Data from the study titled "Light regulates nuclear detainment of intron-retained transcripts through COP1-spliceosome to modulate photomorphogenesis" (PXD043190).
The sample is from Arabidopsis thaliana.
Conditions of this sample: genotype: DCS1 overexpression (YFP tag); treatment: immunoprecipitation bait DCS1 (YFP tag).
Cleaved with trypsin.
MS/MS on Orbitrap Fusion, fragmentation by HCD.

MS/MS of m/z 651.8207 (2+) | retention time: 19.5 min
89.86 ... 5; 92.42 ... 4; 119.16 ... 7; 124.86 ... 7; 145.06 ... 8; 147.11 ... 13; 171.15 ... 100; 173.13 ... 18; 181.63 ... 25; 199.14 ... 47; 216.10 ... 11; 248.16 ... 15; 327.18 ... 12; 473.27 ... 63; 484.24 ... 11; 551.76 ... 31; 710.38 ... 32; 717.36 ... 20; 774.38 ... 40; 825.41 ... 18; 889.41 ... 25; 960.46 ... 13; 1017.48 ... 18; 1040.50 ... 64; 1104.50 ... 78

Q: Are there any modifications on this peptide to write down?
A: Yes, it is modified: oxidation on M9.

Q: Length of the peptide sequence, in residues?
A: Number of residues: 13.

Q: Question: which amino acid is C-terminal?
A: K (lysine).

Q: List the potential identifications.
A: {"VVSGADGPM(+15.99)PQTK": "98%"}

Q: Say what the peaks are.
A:
mz,ion
145.06,SG internal
147.11,y1
171.15,a2
199.14,b2
216.10,SGA internal
248.16,y2
473.27,y4
710.38,y7-CH4SO
717.36,y6
774.38,y7
825.41,y8-CH4SO
889.41,y8
1040.50,y11-CH4SO
1104.50,y11

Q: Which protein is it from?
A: Elongation factor Tu, chloroplastic (TUFA, P17745), residues 172 to 184; it is shared, with other genes numbering 1.

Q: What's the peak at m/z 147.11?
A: For m/z 147.11, the assignment is y1: the last residue (K), charge 1+.

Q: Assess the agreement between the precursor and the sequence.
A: theoretical_mz=651.8216; error=-1.3 ppm.

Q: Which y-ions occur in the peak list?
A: y1, y2, y4, y6, y7, y8 and y11.